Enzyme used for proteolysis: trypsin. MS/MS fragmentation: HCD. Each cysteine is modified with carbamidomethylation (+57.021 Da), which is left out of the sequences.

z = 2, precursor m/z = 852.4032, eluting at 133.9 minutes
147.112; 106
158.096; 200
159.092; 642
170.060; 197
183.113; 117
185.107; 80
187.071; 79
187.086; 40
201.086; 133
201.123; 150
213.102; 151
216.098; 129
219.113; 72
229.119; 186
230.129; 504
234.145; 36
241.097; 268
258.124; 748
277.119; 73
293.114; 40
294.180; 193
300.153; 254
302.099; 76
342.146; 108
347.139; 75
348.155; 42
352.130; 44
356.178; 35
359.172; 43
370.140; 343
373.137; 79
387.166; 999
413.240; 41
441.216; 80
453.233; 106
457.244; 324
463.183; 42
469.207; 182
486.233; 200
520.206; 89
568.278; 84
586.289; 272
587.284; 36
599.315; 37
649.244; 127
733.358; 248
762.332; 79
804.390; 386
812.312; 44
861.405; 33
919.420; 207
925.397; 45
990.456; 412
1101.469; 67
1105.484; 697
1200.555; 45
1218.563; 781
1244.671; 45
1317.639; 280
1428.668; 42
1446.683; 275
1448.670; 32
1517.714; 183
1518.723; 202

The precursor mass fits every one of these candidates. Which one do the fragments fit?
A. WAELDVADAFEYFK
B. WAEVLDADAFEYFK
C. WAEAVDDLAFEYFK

WAEVLDADAFEYFK, listed as B. b and y ions matched in the spectrum: 13 for A, 17 for B and 11 for C.

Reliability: 0.99
Fragment matches: 147.112 = y1 +K, 294.180 = y2 +F, 457.244 = y3 +Y, 586.289 = y4 +E, 733.358 = y5 +F, 804.390 = y6 +A, 919.420 = y7 +D, 990.456 = y8 +A, 1105.484 = y9 +D, 1218.563 = y10 +L, 1317.639 = y11 +V, 1446.683 = y12 +E, 1517.714 = y13 +A, 258.124 = b2 +WA, 387.166 = b3 +E, 486.233 = b4 +V, 599.315 = b5 +L, 568.278 = y4-18, 1200.555 = y10-18, 1428.668 = y12-18, 230.129 = a2, 359.172 = a3, 187.071 = internal DA, 201.086 = internal AE, 201.123 = internal EV-28, 219.113 = internal AF, 229.119 = internal EV, 277.119 = internal FE, 293.114 = internal EY, 300.153 = internal AEV, 302.099 = internal DAD, 348.155 = internal AFE, 373.137 = internal DADA, 413.240 = internal AEVL, 463.183 = internal DAFE, 159.092 = immonium W, 1518.723 = y13 iso1